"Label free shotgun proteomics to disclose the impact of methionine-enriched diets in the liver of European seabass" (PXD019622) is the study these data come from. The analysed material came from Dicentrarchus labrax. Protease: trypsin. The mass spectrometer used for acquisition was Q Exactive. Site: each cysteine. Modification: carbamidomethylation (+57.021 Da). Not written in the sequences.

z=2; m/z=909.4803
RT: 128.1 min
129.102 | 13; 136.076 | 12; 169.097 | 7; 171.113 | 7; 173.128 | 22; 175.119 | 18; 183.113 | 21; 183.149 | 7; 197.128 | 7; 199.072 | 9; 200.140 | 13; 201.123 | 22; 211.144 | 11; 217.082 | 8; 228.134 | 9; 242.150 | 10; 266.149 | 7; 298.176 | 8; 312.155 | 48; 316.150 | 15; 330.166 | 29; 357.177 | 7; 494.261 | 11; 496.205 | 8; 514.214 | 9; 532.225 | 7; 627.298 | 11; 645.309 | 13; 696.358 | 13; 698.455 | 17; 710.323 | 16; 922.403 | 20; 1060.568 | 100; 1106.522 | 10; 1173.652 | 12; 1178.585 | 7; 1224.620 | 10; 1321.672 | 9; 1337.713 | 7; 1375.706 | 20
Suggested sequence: LSEISDIPLENLEFAK
Confidence: good
Modified residues: none; Calculated mass: 1816.9458 Da; Mass error: +0.1 ppm; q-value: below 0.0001; Species: Dicentrarchus labrax
Annotated peaks:
494.261  y4
1060.568  y9
1173.652  y10
1375.706  y12
201.123  b2
330.166  b3
645.309  b6
129.102  y1-H2O
200.140  y2-H2O
183.113  b2-H2O
312.155  b3-H2O
627.298  b6-H2O
173.128  a2
183.149  internal-IP-CO
199.072  internal-SE-H2O
211.144  internal-IP
217.082  internal-SE
228.134  internal-NL
316.150  internal-ISD
357.177  internal-LEN
696.358  internal-PLENLE